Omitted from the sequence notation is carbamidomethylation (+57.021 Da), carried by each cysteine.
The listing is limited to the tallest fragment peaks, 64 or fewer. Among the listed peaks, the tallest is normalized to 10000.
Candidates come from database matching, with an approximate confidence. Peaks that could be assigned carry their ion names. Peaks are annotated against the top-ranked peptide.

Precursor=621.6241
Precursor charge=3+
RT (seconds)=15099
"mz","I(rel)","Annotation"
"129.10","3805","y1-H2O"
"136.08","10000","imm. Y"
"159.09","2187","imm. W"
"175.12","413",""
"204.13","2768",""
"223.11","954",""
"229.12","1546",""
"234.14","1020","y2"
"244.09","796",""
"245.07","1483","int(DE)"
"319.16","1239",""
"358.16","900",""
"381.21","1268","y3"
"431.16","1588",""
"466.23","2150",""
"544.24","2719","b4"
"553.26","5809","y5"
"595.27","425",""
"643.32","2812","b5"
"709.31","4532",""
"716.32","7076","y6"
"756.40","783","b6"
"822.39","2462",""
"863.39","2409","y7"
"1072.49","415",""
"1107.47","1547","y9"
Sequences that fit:
#1 DWKNVLDEFYGDFSK, probability 0.99
Molecular formula: C87H119N19O27
Monoisotopic mass: 1861.8523 Da
Mass error: -1.0 ppm
Cleavages seen: 8 of 14
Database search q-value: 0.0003
Organism: Pseudomonas putida
Residues the ladder does not order: D1-N4, D7-E8, G11-D12, S14-K15
Probable second peptide in the scan: IDEWLMSYLNEFDGK (3+), giving y2 204.13, b2 229.12, y3 319.16, b3 358.16, y4 466.23, y5 595.27, y6 709.31, y9 1072.49

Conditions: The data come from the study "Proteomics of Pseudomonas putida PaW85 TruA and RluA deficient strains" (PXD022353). Derived from Pseudomonas putida KT2440. Experimental condition: strain: PaW85 (KT2440 isogenic); material: whole cells; genotype: wild type; medium: M9 glucose + casamino acids; time: mid-log phase. Cleavage enzyme: trypsin. MS used: LTQ Orbitrap XL.